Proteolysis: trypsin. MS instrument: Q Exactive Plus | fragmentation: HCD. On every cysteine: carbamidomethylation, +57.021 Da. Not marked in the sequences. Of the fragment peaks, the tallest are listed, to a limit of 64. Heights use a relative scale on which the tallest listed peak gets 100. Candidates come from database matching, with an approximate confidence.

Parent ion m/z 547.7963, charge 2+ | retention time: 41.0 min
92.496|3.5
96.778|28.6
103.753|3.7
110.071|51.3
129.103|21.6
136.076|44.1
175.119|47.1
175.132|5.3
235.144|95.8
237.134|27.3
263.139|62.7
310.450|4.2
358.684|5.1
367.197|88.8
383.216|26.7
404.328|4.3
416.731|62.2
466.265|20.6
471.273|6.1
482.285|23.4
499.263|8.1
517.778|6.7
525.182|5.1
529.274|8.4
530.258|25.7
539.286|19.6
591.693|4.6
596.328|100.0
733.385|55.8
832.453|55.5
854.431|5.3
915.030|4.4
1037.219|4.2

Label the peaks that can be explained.
175.12 (y1) | 383.22 (y3) | 482.29 (y4) | 596.33 (y5) | 733.39 (y6) | 367.20 (y6²⁺) | 832.45 (y7) | 416.73 (y7²⁺) | 466.27 (y8²⁺) | 263.14 (b2) | 499.26 (b4) | 358.68 (y6-NH3²⁺) | 235.14 (a2) | 471.27 (a4) | 539.29 (p-NH3²⁺) | 237.13 (internal VH) | 110.07 (imm H) | 136.08 (imm Y)

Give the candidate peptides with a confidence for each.
YVVHNVAHR (confidence 0.99)

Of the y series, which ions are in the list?
y1, y3, y4, y5, y6, y7 and y8.